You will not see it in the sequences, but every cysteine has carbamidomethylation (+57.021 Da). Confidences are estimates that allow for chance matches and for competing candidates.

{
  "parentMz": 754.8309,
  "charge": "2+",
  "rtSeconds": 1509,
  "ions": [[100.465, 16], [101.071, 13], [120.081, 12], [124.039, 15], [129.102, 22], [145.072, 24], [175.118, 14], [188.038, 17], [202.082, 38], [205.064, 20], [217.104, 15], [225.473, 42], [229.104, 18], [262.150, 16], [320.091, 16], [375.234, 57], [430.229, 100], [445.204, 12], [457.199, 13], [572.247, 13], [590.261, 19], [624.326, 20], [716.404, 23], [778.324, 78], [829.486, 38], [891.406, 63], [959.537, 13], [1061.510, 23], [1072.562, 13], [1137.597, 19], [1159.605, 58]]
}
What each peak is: 430.23 (y4) | 590.26 (y5) | 778.32 (y7) | 891.41 (y8) | 1061.51 (y10) | 205.06 (b2) | 320.09 (b3) | 129.10 (y1-H2O) | 572.25 (y5-H2O) | 101.07 (immonium Q)
Sequence: GM(ox)DQGLLGMCPGEK [near certain]
Modifications: oxidation on M2 | Theoretical neutral mass: 1507.6469 Da | Precursor error: +0.2 ppm | Bonds covered: 7 of 13 | Source protein: Peptidyl-prolyl cis-trans isomerase FKBP10 (Fkbp10, Q61576) | Position in protein: 212-225 | Residues whose order the peaks leave open: G1-M2, G5-L6, G8-M9, P11-K14

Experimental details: Sample organism: Mus musculus. Sample details: strain: NIH3T3; material: cell lysate; extract: biotinylated 20(S)-hydroxycholesterol probe pulldown. The protease here was trypsin. The spectra were recorded with HCD fragmentation.